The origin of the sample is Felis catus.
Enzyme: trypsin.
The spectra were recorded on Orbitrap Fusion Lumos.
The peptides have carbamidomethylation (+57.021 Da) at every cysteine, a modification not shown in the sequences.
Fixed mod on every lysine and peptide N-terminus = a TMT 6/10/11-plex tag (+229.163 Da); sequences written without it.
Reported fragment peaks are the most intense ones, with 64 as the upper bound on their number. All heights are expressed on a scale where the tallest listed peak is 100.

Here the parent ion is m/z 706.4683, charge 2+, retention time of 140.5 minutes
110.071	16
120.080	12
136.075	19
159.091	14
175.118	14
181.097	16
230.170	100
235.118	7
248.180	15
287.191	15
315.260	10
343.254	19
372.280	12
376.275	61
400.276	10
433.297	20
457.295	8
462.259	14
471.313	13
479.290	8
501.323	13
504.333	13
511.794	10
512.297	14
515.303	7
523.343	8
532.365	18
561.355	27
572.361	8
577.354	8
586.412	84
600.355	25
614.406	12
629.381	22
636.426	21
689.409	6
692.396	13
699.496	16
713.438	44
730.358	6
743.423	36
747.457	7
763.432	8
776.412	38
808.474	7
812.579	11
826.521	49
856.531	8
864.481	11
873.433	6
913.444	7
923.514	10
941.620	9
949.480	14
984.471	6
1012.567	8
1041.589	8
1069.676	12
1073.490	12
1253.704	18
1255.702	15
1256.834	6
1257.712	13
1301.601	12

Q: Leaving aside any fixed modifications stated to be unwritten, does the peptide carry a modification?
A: Nope.

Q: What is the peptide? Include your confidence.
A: LQELLPLK, 99%

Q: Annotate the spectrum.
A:
230.170 → intact tag
315.260 → a1+
343.254 → b1+
376.275 → y1+
471.313 → b2+
572.361 → a3+
586.412 → y3+
600.355 → b3+
699.496 → y4+
713.438 → b4+
812.579 → y5+
826.521 → b5+
941.620 → y6+
1069.676 → y7+
Apparently also in the isolation window: VNSVNPTVVLTAMGQK [z=3] - y2+ 504.333, y3+ 561.355, b4+ 629.381, y4+ 692.396, b5+ 743.423, y5+ 763.432, y6+ 864.481